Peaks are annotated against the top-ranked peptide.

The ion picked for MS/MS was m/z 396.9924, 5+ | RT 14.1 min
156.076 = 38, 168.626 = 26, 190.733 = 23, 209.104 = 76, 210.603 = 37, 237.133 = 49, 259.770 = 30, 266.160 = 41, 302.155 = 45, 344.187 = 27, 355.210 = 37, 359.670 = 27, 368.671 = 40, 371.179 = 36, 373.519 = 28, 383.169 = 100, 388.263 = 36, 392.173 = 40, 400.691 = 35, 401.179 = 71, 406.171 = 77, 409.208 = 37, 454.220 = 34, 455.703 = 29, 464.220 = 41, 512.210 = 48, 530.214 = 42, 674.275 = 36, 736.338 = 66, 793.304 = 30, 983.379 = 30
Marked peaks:
y3 +AHK 355.210
y6 +DEH 736.338
y6^2+ 368.671
b3 +ERD 401.179
b6 +ESG 674.275
b7^2+ +H 406.171
b8^2+ +V 455.703
y2-18 266.160
y5-18^2+ 302.155
y6-18^2+ 359.670
b3-18 383.169
b4-18 512.210
int(HA) 209.104
int(HV) 237.133
Candidate: ERDESGHVVHVDEHAHK (99%)
Modified residues: none; Precursor mass error: +2.9 ppm; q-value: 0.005; Protein's organism: Ramazzottius varieornatus; Observed mass: 1979.926 Da

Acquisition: Species listed for the study: Ramazzottius varieornatus and Hypsibius exemplaris. Sample conditions: material: storage cells; treatment: starved 48 h. The proteins had been digested by trypsin. Measured on Orbitrap Exploris 480 (HCD).